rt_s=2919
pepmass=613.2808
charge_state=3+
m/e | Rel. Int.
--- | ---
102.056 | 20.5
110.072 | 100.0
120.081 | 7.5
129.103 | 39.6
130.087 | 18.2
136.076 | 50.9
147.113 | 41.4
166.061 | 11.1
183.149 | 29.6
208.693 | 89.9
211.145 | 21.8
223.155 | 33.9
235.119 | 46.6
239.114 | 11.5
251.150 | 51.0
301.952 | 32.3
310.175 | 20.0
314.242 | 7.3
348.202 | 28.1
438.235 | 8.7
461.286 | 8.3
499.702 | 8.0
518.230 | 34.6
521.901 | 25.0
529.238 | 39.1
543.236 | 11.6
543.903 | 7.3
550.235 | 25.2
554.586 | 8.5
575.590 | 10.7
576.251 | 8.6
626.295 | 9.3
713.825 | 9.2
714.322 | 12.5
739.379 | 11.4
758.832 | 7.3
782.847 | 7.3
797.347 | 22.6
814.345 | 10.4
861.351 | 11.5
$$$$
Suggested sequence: LPHLYDTHM(+15.99)M(+15.99)EQYK (very high)
Share of listed intensity explained: 76%; Backbone bonds with an ion: 10 of 13; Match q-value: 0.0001; Observed mass: 1836.821 Da; Order taken from the database: L1-P2, Y5-D6, M10-E11
Ion assignments:
- Imm-E, 102.056
- Imm-H, 110.072
- y1-H2O, 129.103
- y1-NH3, 130.087
- Imm-Y, 136.076
- y1, 147.113
- a2, 183.149
- b2, 211.145
- internal HL-CO, 223.155
- internal PH, 235.119
- internal TH, 239.114
- internal HL, 251.150
- y2, 310.175
- b3, 348.202
- y3, 438.235
- b4, 461.286
- y7++, 499.702
- y8-CH4SO++, 518.230
- internal HLYD, 529.238
- y12+++, 543.236
- y8++, 550.235
- internal PHLYD, 626.295
- y5, 714.322
- b6, 739.379
- y6-CH4SO, 797.347
- y12++, 814.345
- y6, 861.351

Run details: Organism: Arabidopsis thaliana. Sample conditions: strain: Columbia-0; genotype: wild type. Proteins were cut into peptides with trypsin. Fragmentation was carried out by HCD, with Q Exactive HF as the instrument.